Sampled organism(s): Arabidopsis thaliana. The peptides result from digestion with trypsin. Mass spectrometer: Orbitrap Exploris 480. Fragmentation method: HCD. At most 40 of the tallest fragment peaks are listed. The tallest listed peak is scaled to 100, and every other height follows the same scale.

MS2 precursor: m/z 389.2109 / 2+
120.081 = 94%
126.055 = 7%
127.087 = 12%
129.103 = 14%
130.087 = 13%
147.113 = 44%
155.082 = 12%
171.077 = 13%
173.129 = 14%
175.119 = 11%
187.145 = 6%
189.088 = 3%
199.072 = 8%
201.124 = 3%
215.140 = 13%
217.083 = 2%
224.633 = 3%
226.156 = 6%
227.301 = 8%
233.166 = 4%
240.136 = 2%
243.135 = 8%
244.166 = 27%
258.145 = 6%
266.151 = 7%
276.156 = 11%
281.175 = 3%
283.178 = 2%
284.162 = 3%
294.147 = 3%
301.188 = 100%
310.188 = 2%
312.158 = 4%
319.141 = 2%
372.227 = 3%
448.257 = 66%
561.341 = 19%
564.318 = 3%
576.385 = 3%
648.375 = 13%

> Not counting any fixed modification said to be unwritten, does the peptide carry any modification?
No, there is none to report.

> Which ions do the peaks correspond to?
- y1+, 147.11
- y2+, 244.17
- y3+, 301.19
- y4+, 448.26
- y4++, 224.63
- y5+, 561.34
- y5++, 281.18
- y6+, 648.38
- b2+, 217.08
- y1-H2O+, 129.10
- y1-NH3+, 130.09
- y2-H2O+, 226.16
- y3-H2O+, 283.18
- y3-NH3+, 284.16
- b2-H2O+, 199.07
- b3-H2O+, 312.16
- a2+, 189.09
- GP-CO internal, 127.09
- GP internal, 155.08
- SL-CO internal, 173.13
- SL internal, 201.12
- immonium F, 120.08

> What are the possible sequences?
ESLFGPK, firm, 99%

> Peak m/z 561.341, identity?
The signal at m/z 561.341 corresponds to y5+, namely the last 5 residues (LFGPK), charge 1+.

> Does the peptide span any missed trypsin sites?
No.

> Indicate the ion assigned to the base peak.
You are looking at y3+ at m/z 301.188, which corresponds to the last 3 residues (GPK), charge 1+.